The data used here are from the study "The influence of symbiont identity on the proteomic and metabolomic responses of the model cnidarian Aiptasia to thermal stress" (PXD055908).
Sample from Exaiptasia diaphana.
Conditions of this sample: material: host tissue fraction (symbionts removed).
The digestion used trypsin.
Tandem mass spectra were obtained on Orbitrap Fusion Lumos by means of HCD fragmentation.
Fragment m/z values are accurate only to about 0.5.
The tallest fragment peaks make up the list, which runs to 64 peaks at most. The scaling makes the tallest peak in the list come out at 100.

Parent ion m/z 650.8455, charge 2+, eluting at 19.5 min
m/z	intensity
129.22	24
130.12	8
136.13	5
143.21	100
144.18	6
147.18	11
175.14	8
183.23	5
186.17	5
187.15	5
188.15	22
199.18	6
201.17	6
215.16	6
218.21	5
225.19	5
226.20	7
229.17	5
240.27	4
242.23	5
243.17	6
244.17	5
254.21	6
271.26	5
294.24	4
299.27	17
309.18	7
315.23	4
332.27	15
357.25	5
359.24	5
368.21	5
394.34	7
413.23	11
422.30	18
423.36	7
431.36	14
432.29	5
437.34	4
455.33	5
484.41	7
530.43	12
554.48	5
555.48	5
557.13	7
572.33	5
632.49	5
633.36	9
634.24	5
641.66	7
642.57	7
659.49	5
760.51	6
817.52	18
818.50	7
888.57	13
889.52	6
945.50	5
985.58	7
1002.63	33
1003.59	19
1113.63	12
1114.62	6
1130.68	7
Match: (cam)-IQNAGTEVVNAK
Certainty: 0.90
Calculated mass: 1299.6783 Da | Error: -1.4 ppm | Matched intensity: 61% | Protein: Malate dehydrogenase (A0A913X2K8) | Residues: 235-246
Ion assignments:
ion	m/z
y1-H2O	129.22
a1	143.21
y1	147.18
y2-NH3	201.17
y2	218.21
a2	271.26
b2	299.27
y3-NH3	315.23
y3	332.27
b3	413.23
y4	431.36
y4 iso1	432.29
b4	484.41
y5	530.43
y6	659.49
y7	760.51
y8	817.52
y8 iso1	818.50
y9	888.57
y9 iso1	889.52
y10-NH3	985.58
y10	1002.63
y10 iso1	1003.59
y11-NH3	1113.63
y11-NH3 iso1	1114.62
y11	1130.68